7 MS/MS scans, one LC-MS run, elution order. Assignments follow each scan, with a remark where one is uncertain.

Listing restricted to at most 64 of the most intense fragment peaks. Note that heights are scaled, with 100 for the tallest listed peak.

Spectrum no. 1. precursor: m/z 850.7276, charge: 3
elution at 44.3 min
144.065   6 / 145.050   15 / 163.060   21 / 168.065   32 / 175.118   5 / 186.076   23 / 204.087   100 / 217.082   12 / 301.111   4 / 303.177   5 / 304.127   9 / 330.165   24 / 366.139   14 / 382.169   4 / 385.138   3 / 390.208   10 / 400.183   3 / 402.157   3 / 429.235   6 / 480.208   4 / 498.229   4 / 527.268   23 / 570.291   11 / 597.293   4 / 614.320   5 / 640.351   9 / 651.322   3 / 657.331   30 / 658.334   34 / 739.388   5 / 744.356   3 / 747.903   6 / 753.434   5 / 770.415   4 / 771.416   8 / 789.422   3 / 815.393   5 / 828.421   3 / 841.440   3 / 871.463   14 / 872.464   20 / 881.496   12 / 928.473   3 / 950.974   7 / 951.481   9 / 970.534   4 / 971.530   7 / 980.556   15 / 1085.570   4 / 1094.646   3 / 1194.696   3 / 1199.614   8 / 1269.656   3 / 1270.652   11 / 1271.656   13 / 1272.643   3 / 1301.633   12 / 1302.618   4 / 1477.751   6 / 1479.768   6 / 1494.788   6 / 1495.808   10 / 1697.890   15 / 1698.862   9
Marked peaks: 175.118 y1; 390.208 y3; 527.268 y4; 640.351 y5; 753.434 y6; 881.496 y7; 980.556 y8; 1194.696 y10; 301.111 b3; 402.157 b4; 614.320 b6; 385.138 b4-NH3; 498.229 b5-NH3; 597.293 b6-NH3; 144.065 HexNAc fragment oxonium; 168.065 HexNAc-2H2O oxonium; 186.076 HexNAc-H2O oxonium; 204.087 HexNAc oxonium; 366.139 HexHexNAc oxonium; 747.903 Y0²⁺; 950.974 Y2²⁺; 1494.788 Y0; 1697.890 Y1; 951.481 Y2²⁺ iso1
Likeliest peptide: GN[Glycan:HexNAc2Hex4]ETIVQLIHNTR isolated at M+1 [very likely, 90%]

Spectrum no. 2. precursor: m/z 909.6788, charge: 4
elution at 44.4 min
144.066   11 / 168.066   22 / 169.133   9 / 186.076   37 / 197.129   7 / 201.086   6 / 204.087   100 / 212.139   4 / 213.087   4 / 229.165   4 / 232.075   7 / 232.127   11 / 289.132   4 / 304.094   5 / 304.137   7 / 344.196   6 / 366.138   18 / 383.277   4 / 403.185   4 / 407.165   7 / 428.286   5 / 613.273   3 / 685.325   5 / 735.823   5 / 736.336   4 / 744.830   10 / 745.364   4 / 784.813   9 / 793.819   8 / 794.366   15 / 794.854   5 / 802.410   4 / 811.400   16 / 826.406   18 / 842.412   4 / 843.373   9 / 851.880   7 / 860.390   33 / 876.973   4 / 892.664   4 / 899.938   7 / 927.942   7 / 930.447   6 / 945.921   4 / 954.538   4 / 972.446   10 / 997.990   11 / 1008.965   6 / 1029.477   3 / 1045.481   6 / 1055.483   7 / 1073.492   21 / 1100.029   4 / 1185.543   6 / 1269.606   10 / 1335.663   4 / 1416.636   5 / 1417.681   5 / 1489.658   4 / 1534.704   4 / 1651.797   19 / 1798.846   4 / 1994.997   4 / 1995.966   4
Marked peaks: no ion series assigned
Likeliest peptide: no peptide assigned

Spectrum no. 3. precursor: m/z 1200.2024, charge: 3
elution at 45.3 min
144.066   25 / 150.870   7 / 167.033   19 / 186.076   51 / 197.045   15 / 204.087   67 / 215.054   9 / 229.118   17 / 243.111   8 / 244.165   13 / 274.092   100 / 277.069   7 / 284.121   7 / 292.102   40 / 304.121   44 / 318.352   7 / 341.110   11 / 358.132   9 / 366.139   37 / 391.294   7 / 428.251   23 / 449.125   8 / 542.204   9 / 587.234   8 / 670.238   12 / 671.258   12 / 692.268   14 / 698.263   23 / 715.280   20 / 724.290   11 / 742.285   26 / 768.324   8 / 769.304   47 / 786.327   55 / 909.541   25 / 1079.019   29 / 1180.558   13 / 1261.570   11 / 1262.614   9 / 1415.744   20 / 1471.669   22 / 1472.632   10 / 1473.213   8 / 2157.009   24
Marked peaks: no ion series assigned
Likeliest peptide: unidentified

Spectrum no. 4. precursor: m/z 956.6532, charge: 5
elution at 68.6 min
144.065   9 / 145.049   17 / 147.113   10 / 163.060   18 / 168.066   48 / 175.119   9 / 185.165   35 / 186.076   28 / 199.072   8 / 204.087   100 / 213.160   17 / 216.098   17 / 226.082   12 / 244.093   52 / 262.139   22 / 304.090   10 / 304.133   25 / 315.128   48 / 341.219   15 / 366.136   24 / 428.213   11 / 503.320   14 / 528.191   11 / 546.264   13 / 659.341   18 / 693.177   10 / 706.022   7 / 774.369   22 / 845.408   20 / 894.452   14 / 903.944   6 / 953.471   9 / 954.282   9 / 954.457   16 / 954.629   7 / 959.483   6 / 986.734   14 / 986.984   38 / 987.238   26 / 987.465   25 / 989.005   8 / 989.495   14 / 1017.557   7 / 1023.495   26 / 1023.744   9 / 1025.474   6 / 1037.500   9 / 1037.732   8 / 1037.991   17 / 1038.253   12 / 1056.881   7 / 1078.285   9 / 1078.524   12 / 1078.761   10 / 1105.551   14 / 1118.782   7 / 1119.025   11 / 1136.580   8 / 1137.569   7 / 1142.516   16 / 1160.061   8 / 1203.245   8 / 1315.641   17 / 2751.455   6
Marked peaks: 175.119 y1; 546.264 y4; 659.341 y5; 774.369 y6; 845.408 y7; 1105.551 y9; 213.160 b2; 341.219 b3; 1142.516 b9; 185.165 a2; 144.065 HexNAc fragment oxonium; 168.066 HexNAc-2H2O oxonium; 186.076 HexNAc-H2O oxonium; 204.087 HexNAc oxonium; 366.136 HexHexNAc oxonium; 528.191 Hex2HexNAc oxonium; 986.734 Y1⁴⁺; 1037.500 Y2⁴⁺; 428.213 int VQAE; 986.984 Y1⁴⁺ iso1; 987.238 Y1⁴⁺ iso2
Likeliest peptide: LVQAEYWHDPIREDIYRNHSIFLADINQER carrying about 1038 Da of N-glycan of unsettled composition [very likely, 90%]

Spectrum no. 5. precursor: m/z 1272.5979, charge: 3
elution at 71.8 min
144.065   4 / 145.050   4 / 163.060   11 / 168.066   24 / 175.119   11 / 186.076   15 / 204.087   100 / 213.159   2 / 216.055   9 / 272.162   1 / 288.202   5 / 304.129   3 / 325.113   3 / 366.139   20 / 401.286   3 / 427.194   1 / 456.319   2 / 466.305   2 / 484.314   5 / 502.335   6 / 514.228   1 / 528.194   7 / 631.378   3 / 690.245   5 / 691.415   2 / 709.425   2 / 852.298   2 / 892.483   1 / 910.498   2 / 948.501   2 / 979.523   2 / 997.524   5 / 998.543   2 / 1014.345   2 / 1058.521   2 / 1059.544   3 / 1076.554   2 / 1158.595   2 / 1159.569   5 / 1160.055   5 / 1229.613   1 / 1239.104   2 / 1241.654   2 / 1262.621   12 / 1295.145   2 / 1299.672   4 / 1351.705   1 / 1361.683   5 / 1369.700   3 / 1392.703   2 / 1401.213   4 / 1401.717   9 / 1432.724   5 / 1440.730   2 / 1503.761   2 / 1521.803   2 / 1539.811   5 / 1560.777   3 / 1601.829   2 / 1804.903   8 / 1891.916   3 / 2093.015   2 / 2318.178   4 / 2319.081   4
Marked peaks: 175.119 y1; 288.202 y2; 401.286 y3; 502.335 y4; 631.378 y5; 1059.544 y9; 1158.595 y10; 1601.829 y15; 213.159 b2; 484.314 b5; 709.425 b7; 910.498 b9; 997.524 b10; 1241.654 b12; 1369.700 b14; 1440.730 b15; 1539.811 b16; 466.305 b5-H2O; 691.415 b7-H2O; 892.483 b9-H2O; 979.523 b10-H2O; 1076.554 b11-H2O; 1351.705 b14-H2O; 1521.803 b16-H2O; 456.319 a5; 144.065 HexNAc fragment oxonium; 168.066 HexNAc-2H2O oxonium; 186.076 HexNAc-H2O oxonium; 204.087 HexNAc oxonium; 366.139 HexHexNAc oxonium; 528.194 Hex2HexNAc oxonium; 1299.672 Y0²⁺; 1401.213 Y1²⁺; 272.162 int LGT; 427.194 int PQSN; 514.228 int PQSNS; 1401.717 Y1²⁺ iso1
Likeliest peptide: LVLGTPQSNSPFGAAVGEQN[Glycan:HexNAc2Hex5]ETLIR isolated at M+1 [very likely, 90%]

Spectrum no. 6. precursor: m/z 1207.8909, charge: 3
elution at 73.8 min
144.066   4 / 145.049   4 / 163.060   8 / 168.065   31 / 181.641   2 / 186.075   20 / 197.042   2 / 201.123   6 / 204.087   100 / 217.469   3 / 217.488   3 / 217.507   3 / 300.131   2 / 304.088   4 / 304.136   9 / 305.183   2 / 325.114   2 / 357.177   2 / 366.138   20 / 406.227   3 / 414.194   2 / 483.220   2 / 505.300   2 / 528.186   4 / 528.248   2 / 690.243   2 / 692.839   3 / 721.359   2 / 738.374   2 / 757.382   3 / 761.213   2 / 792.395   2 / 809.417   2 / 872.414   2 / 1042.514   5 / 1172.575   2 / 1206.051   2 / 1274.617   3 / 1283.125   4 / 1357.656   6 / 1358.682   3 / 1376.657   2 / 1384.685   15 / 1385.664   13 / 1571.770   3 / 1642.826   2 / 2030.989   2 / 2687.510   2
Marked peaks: 305.183 y3; 406.227 y4; 505.300 y5; 757.382 y7; 872.414 y8; 1042.514 y10; 1357.656 y13; 1571.770 y15; 1642.826 y16; 357.177 b3; 414.194 b4; 528.248 b5; 738.374 b7; 809.417 b8; 721.359 b7-NH3; 792.395 b8-NH3; 201.123 a2; 144.066 HexNAc fragment oxonium; 168.065 HexNAc-2H2O oxonium; 186.075 HexNAc-H2O oxonium; 204.087 HexNAc oxonium; 366.138 HexHexNAc oxonium; 528.186 Hex2HexNAc oxonium; 1283.125 Y0²⁺; 1384.685 Y1²⁺; 300.131 int QGN
Likeliest peptide: DLQGNPIAN[Glycan:HexNAc2Hex4]ATLSVEGIDHDVTSAK isolated at M+2 [very likely, 90%]

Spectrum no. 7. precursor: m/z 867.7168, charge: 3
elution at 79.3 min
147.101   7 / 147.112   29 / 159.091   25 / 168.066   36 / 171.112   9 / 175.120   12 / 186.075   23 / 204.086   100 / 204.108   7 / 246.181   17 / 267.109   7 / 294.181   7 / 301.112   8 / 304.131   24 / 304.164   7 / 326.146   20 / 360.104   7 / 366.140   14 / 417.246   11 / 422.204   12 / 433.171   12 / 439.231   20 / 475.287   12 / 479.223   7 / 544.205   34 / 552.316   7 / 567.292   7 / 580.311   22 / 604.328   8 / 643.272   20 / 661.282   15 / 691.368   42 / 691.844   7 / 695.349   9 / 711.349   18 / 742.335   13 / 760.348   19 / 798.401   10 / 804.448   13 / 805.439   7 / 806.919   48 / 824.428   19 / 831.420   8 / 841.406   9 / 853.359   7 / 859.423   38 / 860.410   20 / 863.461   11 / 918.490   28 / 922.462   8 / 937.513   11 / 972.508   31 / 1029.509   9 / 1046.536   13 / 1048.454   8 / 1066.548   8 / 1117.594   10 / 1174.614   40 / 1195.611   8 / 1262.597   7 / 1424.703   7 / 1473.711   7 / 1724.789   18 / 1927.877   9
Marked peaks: 175.120 y1; 304.164 y2; 417.246 y3; 580.311 y4; 711.349 y5; 824.428 y6; 937.513 y7; 1066.548 y8; 1424.703 y11; 301.112 b3; 168.066 HexNAc-2H2O oxonium; 186.075 HexNAc-H2O oxonium; 204.086 HexNAc oxonium; 366.140 HexHexNAc oxonium; 1724.789 Y0; 1927.877 Y1
Likeliest peptide: DNATEQEILMYLER with an N-glycan of about 876 Da, composition not settled [very likely, 90%]

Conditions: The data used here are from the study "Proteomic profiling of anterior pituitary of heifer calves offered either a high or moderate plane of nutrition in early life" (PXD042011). Species: Bos taurus. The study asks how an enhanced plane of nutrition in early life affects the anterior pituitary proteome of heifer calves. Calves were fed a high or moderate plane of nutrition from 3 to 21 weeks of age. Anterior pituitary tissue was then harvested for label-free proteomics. Sample details: material: anterior pituitary; time: 21 weeks of age. Cleavage enzyme: trypsin. Peptides were fragmented with HCD and the spectra were recorded on Q Exactive HF.